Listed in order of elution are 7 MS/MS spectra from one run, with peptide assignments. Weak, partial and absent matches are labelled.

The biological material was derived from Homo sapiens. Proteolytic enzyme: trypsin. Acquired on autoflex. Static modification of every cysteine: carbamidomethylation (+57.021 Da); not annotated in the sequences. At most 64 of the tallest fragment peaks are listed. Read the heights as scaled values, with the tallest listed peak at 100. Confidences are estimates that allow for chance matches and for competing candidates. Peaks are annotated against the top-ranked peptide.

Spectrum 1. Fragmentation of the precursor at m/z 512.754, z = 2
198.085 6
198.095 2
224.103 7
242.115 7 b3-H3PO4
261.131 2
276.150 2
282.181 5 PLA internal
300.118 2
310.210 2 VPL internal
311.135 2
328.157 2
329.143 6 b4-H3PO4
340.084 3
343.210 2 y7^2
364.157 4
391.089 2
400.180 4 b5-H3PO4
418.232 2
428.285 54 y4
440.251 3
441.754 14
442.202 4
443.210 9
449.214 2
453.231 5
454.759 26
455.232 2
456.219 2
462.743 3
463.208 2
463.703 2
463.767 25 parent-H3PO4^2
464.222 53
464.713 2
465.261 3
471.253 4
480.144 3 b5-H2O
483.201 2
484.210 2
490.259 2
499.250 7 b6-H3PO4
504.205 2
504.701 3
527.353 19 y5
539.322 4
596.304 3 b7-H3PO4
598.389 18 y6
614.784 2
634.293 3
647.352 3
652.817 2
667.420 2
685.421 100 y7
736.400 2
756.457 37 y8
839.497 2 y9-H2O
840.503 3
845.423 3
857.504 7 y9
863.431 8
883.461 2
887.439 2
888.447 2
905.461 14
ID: S(+79.97)TASAVPLAK
Assignment confidence: very strong, 98%
Share of listed intensity explained: 57%
From protein: Hydroxymethylglutaryl-CoA synthase, mitochondrial (HMGCS2, P54868)
Specificity: one end was not made by the enzyme
Residues the ladder does not order: P7-K10

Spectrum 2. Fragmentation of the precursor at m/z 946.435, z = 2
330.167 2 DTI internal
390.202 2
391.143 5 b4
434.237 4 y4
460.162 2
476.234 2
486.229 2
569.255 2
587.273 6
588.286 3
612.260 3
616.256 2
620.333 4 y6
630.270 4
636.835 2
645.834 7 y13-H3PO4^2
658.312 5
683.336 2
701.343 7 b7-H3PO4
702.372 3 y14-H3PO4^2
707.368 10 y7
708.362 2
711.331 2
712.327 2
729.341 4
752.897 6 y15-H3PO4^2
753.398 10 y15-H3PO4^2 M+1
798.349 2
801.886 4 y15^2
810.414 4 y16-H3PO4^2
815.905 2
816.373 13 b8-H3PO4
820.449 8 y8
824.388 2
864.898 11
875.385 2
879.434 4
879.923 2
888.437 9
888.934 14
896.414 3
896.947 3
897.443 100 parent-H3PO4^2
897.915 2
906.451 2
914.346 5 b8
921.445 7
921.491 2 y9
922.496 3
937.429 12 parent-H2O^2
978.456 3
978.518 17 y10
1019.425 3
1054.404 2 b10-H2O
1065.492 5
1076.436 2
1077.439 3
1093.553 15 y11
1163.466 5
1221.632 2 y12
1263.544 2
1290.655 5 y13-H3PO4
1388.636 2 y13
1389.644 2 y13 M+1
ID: SSDTIS(+79.97)KN(+0.98)GTLSSVTSAR
Assignment confidence: strong, 90%
Share of listed intensity explained: 65%
From protein: Endothelial cell-selective adhesion molecule (ESAM, Q96AP7)
Residues the ladder does not order: S1-D3, S13-V14, T15-R18

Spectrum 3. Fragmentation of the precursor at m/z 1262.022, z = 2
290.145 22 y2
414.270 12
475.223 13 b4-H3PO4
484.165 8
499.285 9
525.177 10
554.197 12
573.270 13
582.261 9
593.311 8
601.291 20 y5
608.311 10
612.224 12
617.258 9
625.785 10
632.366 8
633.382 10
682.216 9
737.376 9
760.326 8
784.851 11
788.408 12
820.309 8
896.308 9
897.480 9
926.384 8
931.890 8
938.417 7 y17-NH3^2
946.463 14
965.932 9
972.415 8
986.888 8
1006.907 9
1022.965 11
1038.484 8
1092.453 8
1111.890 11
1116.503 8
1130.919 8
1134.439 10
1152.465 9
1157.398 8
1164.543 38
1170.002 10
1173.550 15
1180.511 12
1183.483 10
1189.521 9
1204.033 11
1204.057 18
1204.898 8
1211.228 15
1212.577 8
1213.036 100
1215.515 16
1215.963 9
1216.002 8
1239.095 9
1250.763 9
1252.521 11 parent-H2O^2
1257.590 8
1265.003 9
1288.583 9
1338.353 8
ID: S(+79.97)YLEGSSDNQLKDSESTPVDDR picked at isotope +1
Assignment confidence: very weak, 30%
Other candidates: S(+79.97)YLEGSSDN(+0.98)QLKDSESTPVDDR (very weak, 10%); SYLEGSSDNQLKDS(+79.97)ESTPVDDR picked at isotope +1 (very weak, 5%)

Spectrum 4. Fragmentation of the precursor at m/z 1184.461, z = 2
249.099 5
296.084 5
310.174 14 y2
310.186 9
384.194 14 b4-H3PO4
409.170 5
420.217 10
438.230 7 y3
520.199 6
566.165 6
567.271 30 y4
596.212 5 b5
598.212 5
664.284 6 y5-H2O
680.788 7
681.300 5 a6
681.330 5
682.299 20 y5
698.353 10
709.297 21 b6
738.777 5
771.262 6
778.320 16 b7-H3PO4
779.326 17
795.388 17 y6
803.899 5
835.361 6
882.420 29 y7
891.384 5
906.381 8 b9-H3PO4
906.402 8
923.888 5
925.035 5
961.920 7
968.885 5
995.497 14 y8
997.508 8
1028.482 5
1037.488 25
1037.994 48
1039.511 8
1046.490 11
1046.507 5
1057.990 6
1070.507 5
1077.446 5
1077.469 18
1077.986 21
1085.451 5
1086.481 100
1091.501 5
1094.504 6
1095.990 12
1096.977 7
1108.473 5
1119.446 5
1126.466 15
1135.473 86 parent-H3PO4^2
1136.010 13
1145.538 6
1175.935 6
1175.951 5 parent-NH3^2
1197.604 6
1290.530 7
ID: RTGS(+79.97)NIS(+79.97)GASS(+79.97)DISLDEQYK
Assignment confidence: very weak, 35%
Other candidates: RTGS(+79.97)NIS(+79.97)GAS(+79.97)SDISLDEQYK (very weak, 30%); RTGS(+79.97)NISGAS(+79.97)S(+79.97)DISLDEQYK (very weak, 15%); RT(+79.97)GSNIS(+79.97)GASS(+79.97)DISLDEQYK (very weak, 5%)
From protein: Oxysterol-binding protein 1 (OSBP, P22059)

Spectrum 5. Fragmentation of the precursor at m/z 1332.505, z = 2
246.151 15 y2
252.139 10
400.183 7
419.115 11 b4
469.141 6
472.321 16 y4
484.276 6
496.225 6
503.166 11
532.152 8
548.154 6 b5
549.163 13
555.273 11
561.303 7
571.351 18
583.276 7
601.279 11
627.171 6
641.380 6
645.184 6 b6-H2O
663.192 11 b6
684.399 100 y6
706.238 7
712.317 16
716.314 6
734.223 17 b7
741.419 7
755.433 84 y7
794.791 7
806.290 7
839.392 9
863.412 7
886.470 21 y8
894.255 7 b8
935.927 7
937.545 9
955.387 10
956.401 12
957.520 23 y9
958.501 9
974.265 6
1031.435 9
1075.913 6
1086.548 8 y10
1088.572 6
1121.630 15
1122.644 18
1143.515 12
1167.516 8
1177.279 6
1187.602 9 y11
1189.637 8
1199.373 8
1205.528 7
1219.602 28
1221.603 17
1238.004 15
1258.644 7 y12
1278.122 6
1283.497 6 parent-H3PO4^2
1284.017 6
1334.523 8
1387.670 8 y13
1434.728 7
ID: MGDDEDACS(+79.97)DTEATEAMAPDILAR
Assignment confidence: moderate, 65%
Other candidates: MGDDEDACSDT(+79.97)EATEAMAPDILAR (very weak, 30%)
From protein: Protein phosphatase inhibitor 2 (PPP1R2, P41236)

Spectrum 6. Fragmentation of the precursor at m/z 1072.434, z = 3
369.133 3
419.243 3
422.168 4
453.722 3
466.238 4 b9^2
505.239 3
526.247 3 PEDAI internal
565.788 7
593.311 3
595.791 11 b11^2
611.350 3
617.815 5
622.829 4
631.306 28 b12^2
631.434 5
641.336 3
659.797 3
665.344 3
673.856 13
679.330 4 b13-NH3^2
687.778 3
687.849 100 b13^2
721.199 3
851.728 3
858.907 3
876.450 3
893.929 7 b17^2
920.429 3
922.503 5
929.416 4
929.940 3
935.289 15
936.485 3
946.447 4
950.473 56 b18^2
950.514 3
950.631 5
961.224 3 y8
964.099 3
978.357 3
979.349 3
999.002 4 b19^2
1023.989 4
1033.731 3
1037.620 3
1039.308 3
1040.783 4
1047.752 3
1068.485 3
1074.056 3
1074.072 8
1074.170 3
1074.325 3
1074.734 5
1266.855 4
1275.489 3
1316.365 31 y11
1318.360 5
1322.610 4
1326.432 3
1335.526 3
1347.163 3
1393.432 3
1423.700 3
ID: MLPHAPGVQMQAIPEDAIPEES(+79.97)GDEDEDD
Assignment confidence: strong, 90%
Share of listed intensity explained: 54%
From protein: Histone deacetylase 1 (HDAC1, Q13547)
Specificity: one end was not made by the enzyme
Residues the ladder does not order: M1-Q9, M10-Q11, P14-A17, S22-D29

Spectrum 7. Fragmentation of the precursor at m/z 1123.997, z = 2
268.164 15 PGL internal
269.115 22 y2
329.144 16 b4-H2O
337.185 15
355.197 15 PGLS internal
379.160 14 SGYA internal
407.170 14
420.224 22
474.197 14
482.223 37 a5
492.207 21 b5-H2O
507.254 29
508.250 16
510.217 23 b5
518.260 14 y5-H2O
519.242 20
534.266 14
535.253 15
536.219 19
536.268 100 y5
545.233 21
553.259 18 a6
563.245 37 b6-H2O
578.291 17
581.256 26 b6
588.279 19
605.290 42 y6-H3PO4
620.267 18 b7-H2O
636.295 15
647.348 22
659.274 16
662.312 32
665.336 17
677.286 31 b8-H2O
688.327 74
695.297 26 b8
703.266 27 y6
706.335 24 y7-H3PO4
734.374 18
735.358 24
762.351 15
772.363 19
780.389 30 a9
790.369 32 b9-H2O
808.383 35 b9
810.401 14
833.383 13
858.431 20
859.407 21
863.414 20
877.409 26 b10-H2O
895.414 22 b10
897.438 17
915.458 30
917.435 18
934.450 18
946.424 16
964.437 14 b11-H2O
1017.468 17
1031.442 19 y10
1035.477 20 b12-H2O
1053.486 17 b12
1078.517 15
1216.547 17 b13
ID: TTSGYAGGLSSAYGGLTS(+79.97)PGLSY
Assignment confidence: very strong, 98%
Share of listed intensity explained: 52%
From protein: Keratin, type II cytoskeletal 8 (KRT8, P05787)
Specificity: one end was not made by the enzyme
Residues the ladder does not order: T1-Y5, S11-A12, G14-T17, P19-L21, S22-Y23